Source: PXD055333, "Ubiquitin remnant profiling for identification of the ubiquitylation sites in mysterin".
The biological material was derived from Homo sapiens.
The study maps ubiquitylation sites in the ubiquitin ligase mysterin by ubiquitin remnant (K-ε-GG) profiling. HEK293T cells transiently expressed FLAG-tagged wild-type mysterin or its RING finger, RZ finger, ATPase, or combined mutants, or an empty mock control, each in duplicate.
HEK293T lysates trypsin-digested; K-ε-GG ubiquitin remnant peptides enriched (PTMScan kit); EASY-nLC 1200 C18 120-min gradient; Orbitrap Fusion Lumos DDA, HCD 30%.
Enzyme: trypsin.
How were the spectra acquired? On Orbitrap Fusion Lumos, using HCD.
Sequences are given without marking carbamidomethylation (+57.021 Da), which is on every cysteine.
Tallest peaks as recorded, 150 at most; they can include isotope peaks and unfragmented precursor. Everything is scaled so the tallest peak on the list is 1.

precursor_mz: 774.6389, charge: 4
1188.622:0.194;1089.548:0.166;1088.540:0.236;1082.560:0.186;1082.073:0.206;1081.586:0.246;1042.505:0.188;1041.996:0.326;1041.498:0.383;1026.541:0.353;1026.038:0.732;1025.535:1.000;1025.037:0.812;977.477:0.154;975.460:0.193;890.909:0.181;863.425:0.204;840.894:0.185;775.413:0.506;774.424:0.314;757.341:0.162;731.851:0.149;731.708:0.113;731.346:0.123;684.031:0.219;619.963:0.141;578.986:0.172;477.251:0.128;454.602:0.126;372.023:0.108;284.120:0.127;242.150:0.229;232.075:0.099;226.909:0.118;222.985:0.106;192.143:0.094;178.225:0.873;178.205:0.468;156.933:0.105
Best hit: ACDSVTSNVLPLLLEQFHK[+114.0429]HSQSSQR
Confidence: 0.60
Precursor neutral mass: 3094.526 Da
Fragment assignments: b2 = 232.075, y4 = 477.251, y13++ = 863.425, y16++ = 1025.037, y16++ M+1 = 1025.535, y16++ M+2 = 1026.038, y16++ M+3 = 1026.541, y17++ = 1081.586